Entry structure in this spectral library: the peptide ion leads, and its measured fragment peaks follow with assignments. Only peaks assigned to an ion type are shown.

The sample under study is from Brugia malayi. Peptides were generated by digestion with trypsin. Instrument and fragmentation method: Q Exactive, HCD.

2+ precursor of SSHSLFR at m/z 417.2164
110.0710 1.00 = imm H
112.0867 0.07 = imm R-NH3
120.0803 0.29 = imm F
147.0756 0.06 = a2+
158.0915 0.22 = y1-NH3+
173.1274 0.16 = int SL-CO
175.1180 0.54 = y1+
201.1222 0.07 = int SL
225.0968 0.16 = int SH
294.1179 0.06 = b3-H2O+
305.1590 0.14 = y2-NH3+
312.1278 0.08 = b3+
321.1775 0.12 = y5-H2O++
322.1862 0.06 = y2+
330.1826 0.31 = y5++
373.6983 0.05 = y6++
408.2075 0.06 = parent-H2O++
435.2689 0.11 = y3+
504.2889 0.05 = y4-H2O+
522.3004 0.49 = y4+
659.3578 0.08 = y5+
How sure: 99%

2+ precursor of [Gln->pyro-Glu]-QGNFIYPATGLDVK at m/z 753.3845
120.0806 0.94 = imm F
129.1019 0.16 = y1-H2O+
130.0859 0.11 = y1-NH3+
136.0752 0.25 = imm Y
141.0653 0.04 = a2+
141.1018 0.10 = int PA-CO
143.1175 0.06 = int GL-CO
147.1123 0.10 = y1+
159.0758 0.05 = int TG
169.0604 0.17 = b2+
169.0966 0.14 = int PA
171.1123 0.06 = int GL
201.1227 0.20 = int LD-CO
229.1175 0.13 = int LD
246.1803 0.11 = y2+
252.1333 0.05 = int PAT-H2O
255.1075 0.04 = a3+
270.1434 0.07 = int PAT
283.1027 1.00 = b3+
286.1388 0.07 = int GLD
327.1651 0.05 = int PATG
361.2058 0.06 = y3+
387.1856 0.10 = int TGLD
402.1758 0.53 = a4+
430.1706 0.71 = b4+
515.2594 0.15 = a5+
531.3127 0.07 = y5+
543.2543 0.20 = b5+
555.2755 0.16 = int PATGLD
632.3577 0.08 = y6+
800.4482 0.64 = y8+
963.5120 0.54 = y9+
1076.5973 0.07 = y10+
How sure: 99%

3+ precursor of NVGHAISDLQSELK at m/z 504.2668
101.0713 0.18 = imm Q
102.0553 0.22 = imm E
110.0715 1.00 = imm H
129.1023 0.66 = y1-H2O+
130.0863 0.40 = y1-NH3+
147.1127 0.56 = y1+
186.1236 0.65 = a2+
214.1183 0.14 = b2+
260.1965 0.39 = y2+
266.1244 0.41 = int GHA
371.2277 0.13 = y3-H2O+
379.2085 0.10 = int GHAI
408.1989 0.11 = b4+
476.2713 0.61 = y4+
479.2348 0.15 = b5+
586.3198 0.12 = y5-H2O+
587.3018 0.27 = y5-NH3+
592.3173 0.11 = b6+
604.3295 0.38 = y5+
649.3400 0.22 = y12++
717.4130 0.15 = y6+
794.3765 0.26 = b8+
832.4406 0.10 = y7+
919.4727 0.22 = y8+
How sure: 99%

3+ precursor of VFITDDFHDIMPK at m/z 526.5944
104.0531 0.02 = imm M
110.0714 0.19 = imm H
120.0808 1.00 = imm F
129.1022 0.12 = y1-H2O+
130.0862 0.07 = y1-NH3+
147.1127 0.10 = y1+
187.1439 0.05 = int IT-CO
189.0867 0.03 = int TD-CO
197.1285 0.03 = int IT-H2O
201.1234 0.03 = int DI-CO
215.1386 0.06 = int IT
217.0813 0.03 = int TD
219.1489 0.37 = a2+
226.1546 0.06 = y2-H2O+
229.1176 0.02 = int DI
233.1644 0.14 = int FI-CO
244.1653 0.27 = y2+
247.1437 0.13 = b2+
253.0926 0.08 = int HD
261.1598 0.03 = int FI
285.1348 0.04 = int FH
332.1077 0.04 = int TDD
366.1765 0.05 = int HDI
370.6911 0.02 = y6++
375.2049 0.04 = y3+
400.1605 0.08 = int DFH
488.2896 0.02 = y4+
497.2163 0.03 = int HDIM
515.1876 0.05 = int DDFH
559.2517 0.03 = y9++
603.3147 0.02 = y5+
609.7750 0.14 = y10++
657.3143 0.02 = y11-H2O++
666.3180 0.20 = y11++
739.8538 0.04 = y12++
740.3606 0.05 = y12++ iso1
887.4427 0.02 = y7+
1117.4941 0.03 = y9+
1218.5453 0.05 = y10+
How sure: 99%

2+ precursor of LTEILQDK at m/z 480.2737
101.0709 0.17 = imm Q
102.0550 0.19 = imm E
129.1019 0.41 = y1-H2O+
130.0859 0.28 = y1-NH3+
147.1123 0.38 = y1+
187.1434 0.71 = a2+
197.1278 0.59 = b2-H2O+
199.1796 0.10 = int IL-CO
203.1018 0.31 = int TE-CO
213.0862 0.13 = int TE-H2O
215.1383 0.82 = b2+
225.1222 0.11 = int EI-H2O
227.1752 0.07 = int IL
231.0967 0.56 = int TE
242.1488 0.19 = int LQ
243.1331 0.19 = int EI
244.0917 0.21 = int QD
244.1271 0.07 = y2-H2O+
262.1388 0.54 = y2+
326.1694 0.26 = b3-H2O+
344.1803 0.25 = b3+
357.1753 0.12 = int LQD
372.1862 0.32 = y3-H2O+
373.1701 0.52 = y3-NH3+
390.1968 0.25 = y3+
457.2634 0.06 = b4+
471.2679 0.14 = parent-H2O++
503.2805 0.56 = y4+
616.3640 0.45 = y5+
727.3958 0.13 = y6-H2O+
745.4058 1.00 = y6+
846.4536 0.54 = y7+
How sure: 99%